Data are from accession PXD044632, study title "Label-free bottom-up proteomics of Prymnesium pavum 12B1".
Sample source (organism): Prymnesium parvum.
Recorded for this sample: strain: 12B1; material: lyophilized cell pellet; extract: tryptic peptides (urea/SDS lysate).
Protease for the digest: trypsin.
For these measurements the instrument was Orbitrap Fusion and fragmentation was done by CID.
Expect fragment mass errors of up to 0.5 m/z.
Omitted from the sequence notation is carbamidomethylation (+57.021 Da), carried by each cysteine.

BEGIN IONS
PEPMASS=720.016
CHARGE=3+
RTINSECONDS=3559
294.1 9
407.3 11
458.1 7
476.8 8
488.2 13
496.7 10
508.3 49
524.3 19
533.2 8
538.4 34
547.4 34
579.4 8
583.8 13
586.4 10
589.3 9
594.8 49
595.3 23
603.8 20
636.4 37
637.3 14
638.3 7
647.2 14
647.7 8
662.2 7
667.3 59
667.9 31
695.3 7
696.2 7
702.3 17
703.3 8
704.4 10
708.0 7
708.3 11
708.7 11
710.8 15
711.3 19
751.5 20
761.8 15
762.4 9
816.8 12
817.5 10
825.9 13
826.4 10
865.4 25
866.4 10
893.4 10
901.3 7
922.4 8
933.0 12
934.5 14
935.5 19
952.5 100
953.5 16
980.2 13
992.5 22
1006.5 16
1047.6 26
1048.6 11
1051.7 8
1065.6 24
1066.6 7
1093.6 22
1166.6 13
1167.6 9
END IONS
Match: LIHDENGNVTISNDGATLM[Oxidation]K
Chance of being right: 0.99
Molecular formula: C89H148N26O34S; Calculated monoisotopic mass: 2157.0372 Da; Protein: T-complex protein 1 subunit eta (AB1Y20_012104, A0AB34IPZ6); Measured neutral mass: 2157.026 Da
What each peak is: 294.1 -> y2 | 407.3 -> y3 | 476.8 -> y9 2+ | 496.7 -> b9 2+ | 508.3 -> y4 | 533.2 -> y10 2+ | 538.4 -> b10-H2O 2+ | 547.4 -> b10 2+ | 579.4 -> y5 | 583.8 -> y11 2+ | 594.8 -> b11-H2O 2+ | 603.8 -> b11 2+ | 636.4 -> y6 | 637.3 -> y6 isotope | 647.7 -> b12 2+ | 695.3 -> b13-H2O 2+ | 704.4 -> b6-H2O or b13 2+ | 751.5 -> y7 | 761.8 -> b14 2+ | 825.9 -> b16 2+ | 865.4 -> y8 | 866.4 -> y8 isotope | 893.4 -> b8 | 933.0 -> b18 2+ | 934.5 -> y9-H2O | 952.5 -> y9 | 953.5 -> y9 isotope | 992.5 -> b9 | 1006.5 -> b19 2+ | 1047.6 -> y10-H2O | 1048.6 -> y10-H2O isotope | 1065.6 -> y10 | 1066.6 -> y10 isotope | 1093.6 -> b10 | 1166.6 -> y11 | 1167.6 -> y11 isotope